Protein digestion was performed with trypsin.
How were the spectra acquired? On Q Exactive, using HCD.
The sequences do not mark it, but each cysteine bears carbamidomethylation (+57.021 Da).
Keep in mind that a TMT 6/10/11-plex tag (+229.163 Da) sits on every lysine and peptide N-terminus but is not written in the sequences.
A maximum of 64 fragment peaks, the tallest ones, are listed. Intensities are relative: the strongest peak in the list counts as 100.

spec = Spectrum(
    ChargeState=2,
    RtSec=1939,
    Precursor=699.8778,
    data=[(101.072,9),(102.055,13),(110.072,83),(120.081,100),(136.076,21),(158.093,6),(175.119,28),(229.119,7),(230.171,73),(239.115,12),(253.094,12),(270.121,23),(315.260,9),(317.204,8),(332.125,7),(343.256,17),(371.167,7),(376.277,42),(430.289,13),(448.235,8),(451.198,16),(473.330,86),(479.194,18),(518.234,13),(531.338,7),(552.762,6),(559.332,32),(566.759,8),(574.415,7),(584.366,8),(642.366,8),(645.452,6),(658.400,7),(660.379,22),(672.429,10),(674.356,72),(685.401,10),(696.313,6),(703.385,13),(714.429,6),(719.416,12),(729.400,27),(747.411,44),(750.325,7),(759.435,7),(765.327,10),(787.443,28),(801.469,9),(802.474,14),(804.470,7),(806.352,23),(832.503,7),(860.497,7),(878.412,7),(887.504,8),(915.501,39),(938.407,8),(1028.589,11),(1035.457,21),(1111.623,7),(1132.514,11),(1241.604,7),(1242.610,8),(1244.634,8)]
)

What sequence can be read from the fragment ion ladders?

The neutral mass calculated from the precursor m/z 699.8778 and charge 2+ is 1397.741 Da.

b series, read from the N-terminus, beginning at a proton (1.007):
b1 317.204: +316.197 = S with the terminal +229.16
b2 430.289: +113.085 = L/I
b3 559.332: +129.043 = E
b4 674.356: +115.024 = D
b5 787.443: +113.087 = L/I
b6 915.501: +128.058 = Q
b7 1028.589: +113.088 = L/I
MH+ - H2O - last b ion: 352.15 = a gap (residues unknown)

From these steps alone: SLEDLQL[gap 352.15]. Read L as L or I.

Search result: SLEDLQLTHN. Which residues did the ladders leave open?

THN weighs 352.150, for the gap of 352.15.
Total: 1397.735 Da calculated, 1397.741 Da from the precursor.

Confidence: 0.99
Labelled peaks:
110.072 → H immonium
230.171 → intact tag
674.356 → b4
915.501 → b6
559.332 → b3
787.443 → b5
270.121 → y2
430.289 → b2
102.055 → E immonium
253.094 → y2-NH3
1028.589 → b7
101.072 → Q immonium
317.204 → b1
887.504 → a6
531.338 → a3
1111.623 → b8-H2O
371.167 → y3